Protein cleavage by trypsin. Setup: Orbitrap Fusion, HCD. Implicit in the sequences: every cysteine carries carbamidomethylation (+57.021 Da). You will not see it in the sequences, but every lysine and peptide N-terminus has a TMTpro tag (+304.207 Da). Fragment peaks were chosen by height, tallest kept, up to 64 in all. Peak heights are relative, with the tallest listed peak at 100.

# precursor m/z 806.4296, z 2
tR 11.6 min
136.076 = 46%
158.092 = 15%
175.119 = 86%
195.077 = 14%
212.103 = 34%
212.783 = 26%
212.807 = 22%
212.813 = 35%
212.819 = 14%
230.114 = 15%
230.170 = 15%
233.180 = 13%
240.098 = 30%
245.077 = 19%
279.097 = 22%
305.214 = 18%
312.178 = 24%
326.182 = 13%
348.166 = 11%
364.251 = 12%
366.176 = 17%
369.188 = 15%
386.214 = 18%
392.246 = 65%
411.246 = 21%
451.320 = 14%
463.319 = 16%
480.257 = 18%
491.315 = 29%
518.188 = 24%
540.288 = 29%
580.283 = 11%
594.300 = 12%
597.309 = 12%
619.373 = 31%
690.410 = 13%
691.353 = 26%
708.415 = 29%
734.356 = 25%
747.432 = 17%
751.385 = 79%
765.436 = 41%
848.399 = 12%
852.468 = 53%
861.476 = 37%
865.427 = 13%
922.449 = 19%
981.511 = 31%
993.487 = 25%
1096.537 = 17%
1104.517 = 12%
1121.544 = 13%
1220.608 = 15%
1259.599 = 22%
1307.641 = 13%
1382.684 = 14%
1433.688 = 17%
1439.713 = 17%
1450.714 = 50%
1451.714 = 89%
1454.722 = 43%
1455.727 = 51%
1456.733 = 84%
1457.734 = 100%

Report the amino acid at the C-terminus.
It is arginine (R).

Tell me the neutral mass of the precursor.
With 1.00728 as the proton mass, (m/z − 1.00728) × 2 = 1610.845 Da.

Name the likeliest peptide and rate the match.
SVQAGNPGGPGPGGR, very high, 99%

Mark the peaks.
y1+ 175.119 | y9+ 751.385 | b1+ 392.246 | b6+ 861.476 | internal PGG 212.103 | b3+ 619.373 | b2+ 491.315 | y6+ 540.288 | y12+ 993.487 | y9-NH3+ 734.356 | y11+ 922.449 | whole tag 305.214 | y4+ 386.214 | b5+ 747.432 | internal PGGPG 366.176 | a2+ 463.319 | y1-NH3+ 158.092 | y4-NH3+ 369.188 | y14+ 1220.608 | b4+ 690.410 | y13+ 1121.544 | y10+ 865.427 | a1+ 364.251 | y13-NH3+ 1104.517 | y7+ 597.309 | y10-NH3+ 848.399 | y7-NH3+ 580.283